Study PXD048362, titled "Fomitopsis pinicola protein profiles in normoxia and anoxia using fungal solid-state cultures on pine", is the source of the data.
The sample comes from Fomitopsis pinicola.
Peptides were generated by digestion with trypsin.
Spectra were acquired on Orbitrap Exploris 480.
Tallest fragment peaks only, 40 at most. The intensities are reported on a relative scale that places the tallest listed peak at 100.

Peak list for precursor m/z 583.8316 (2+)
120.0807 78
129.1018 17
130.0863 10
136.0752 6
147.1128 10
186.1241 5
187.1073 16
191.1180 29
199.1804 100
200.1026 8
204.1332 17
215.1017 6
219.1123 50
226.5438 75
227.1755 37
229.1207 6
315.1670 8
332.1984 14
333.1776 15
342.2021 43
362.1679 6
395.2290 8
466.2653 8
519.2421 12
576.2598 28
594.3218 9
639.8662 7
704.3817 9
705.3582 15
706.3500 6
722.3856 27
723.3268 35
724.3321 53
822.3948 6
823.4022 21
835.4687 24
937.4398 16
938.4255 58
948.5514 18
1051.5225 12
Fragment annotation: 147.1128: y1, 395.2290: y3, 466.2653: y4, 594.3218: y5, 722.3856: y6, 835.4687: y7, 948.5514: y8, 219.1123: b2, 332.1984: b3, 129.1018: y1-H2O, 130.0863: y1-NH3, 705.3582: y6-NH3, 191.1180: a2, 120.0807: immonium F
Assignment: FALIQQATFK, 99%
PTMs: none
Calculated monoisotopic mass: 1165.6495 Da
Precursor error: -0.8 ppm
Explained intensity: 34%
Bond coverage: 7 of 9
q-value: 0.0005
Neutral mass: 1165.649 Da
Order not shown by the fragments: F1-A2, T8-F9
Probably co-isolated: LLDVFGGEEGK, charge 2, m/z 582.30; its peaks: 204.1332: y2, 227.1755: b2, 333.1776: y3, 342.2021: b3, 519.2421: y5, 576.2598: y6, 723.3268: y7, 822.3948: y8